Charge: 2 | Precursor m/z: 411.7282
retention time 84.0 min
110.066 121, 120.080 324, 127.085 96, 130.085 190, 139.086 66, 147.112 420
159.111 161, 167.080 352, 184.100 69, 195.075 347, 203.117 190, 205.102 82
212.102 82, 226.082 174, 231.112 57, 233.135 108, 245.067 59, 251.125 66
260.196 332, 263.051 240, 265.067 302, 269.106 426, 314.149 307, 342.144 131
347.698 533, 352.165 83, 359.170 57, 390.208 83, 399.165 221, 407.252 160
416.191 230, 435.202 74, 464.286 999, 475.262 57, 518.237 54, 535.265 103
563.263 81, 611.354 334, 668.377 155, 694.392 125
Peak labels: 147.112 y1 +K, 260.196 y2 +L, 464.286 y4 +GF, 611.354 y5 +F, 212.102 b2 +(+26.02)-NA, 359.170 b3 +F, 416.191 b4 +G, 563.263 b5 +F, 130.085 y1-NH3, 195.075 b2-NH3, 342.144 b3-NH3, 399.165 b4-NH3, 535.265 a5, 352.165 FGF internal, 120.080 imm(F)
Peptide: (+26.02)-NAFGFLK
P(correct): 0.85
Also possible: none close
Modifications: an acetaldehyde adduct on the N-terminus | Intensity explained: 49% | Precursor neutral mass: 821.442 Da | Order taken from the database: N1-A2

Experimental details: Proteins were cut into peptides with trypsin. Spectra from LTQ Orbitrap Elite.